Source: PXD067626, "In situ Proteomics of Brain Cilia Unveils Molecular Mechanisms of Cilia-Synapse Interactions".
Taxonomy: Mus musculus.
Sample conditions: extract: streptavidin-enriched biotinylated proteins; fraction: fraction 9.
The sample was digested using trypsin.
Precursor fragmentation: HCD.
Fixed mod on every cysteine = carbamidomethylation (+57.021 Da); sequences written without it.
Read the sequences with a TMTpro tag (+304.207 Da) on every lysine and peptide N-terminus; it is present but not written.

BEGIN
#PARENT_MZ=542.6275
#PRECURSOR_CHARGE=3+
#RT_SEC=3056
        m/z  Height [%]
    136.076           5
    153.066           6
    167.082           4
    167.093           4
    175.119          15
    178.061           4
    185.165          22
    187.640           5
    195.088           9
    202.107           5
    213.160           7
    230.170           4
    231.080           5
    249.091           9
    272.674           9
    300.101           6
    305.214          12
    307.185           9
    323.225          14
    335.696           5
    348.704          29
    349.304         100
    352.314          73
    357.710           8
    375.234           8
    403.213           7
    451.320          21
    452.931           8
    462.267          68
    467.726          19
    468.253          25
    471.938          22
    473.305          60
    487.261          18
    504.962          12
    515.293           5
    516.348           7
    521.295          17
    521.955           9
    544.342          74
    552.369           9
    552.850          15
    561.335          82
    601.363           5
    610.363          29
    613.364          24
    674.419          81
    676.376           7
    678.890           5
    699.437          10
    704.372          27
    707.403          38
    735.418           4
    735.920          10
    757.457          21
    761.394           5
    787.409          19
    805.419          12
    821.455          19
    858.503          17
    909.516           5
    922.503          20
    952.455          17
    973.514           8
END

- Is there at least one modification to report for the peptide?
  Yes, as follows: oxidation on M6.

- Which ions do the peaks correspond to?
  y1 +R 175.119
y3 +SL 375.234
y4 +S 462.267
y5 +V 561.335
y6 +L 674.419
y7 +M(+15.99) 821.455
y8 +T 922.503
b2 +PA 473.305
b3 +A 544.342
b4 +C 704.372
b5 +T 805.419
b6 +M(+15.99) 952.455
y7-CH4SO 757.457
y8-CH4SO 858.503
b5-H2O 787.409
a3 516.348
a4 676.376
precursor-CH4SO+++ 521.295
int(LV-CO) 185.165
int(LV) 213.160
int(TM(+15.99)-H2O) 231.080
int(TM(+15.99)) 249.091
whole tag 305.214

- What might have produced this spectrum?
    PAACTM(+15.99)LVSSLR | secure

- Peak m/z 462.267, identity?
  m/z: 462.267 | Ion: y4 | Description: the last 4 residues (SSLR), charge 1+